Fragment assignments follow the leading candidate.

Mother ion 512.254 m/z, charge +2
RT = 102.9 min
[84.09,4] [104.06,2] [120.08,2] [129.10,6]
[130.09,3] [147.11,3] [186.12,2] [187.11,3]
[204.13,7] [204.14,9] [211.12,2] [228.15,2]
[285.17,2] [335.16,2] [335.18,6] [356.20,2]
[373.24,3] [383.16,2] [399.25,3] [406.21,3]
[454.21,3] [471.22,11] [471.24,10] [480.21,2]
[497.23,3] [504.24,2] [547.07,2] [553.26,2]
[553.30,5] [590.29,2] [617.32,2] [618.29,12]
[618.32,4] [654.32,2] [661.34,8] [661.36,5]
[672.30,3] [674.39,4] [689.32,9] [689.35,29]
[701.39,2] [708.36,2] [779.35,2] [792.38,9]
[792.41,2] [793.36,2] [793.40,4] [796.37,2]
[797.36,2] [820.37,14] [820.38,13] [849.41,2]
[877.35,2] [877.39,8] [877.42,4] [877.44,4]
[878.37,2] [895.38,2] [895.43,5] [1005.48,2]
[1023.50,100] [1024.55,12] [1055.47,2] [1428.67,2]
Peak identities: immonium F (120.08), y1-H2O (129.10), y1-NH3 (130.09), y1 (147.11), y2-H2O (186.12), y2-NH3 (187.11), y2 (204.14), b2-NH3 (211.12), b2 (228.15), y3 (335.18), b3 (356.20), y4 (406.21), b4-NH3 (454.21), b4 (471.22), y5 (553.30), b5 (618.29), a6 (661.34), b6-NH3 (672.30), b6 (689.35), y7-NH3 (779.35), a7 (792.38), y7 (796.37), b7 (820.38), a8 (849.41), b8 (877.39), precursor (1023.50)
Peptide candidates:
1. ARQDFAMGK (confidence 0.99)
Modifications: none
Theoretical neutral mass: 1022.4967 Da
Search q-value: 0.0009
Protein match: Phosphogluconate dehydratase (edd, P56111)
Residues: 193-201
Taxon: Helicobacter pylori
Observed mass: 1022.493 Da
Order not shown by the fragments: A1-R2

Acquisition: Experimental condition: organism: Helicobacter pylori. Protease: trypsin.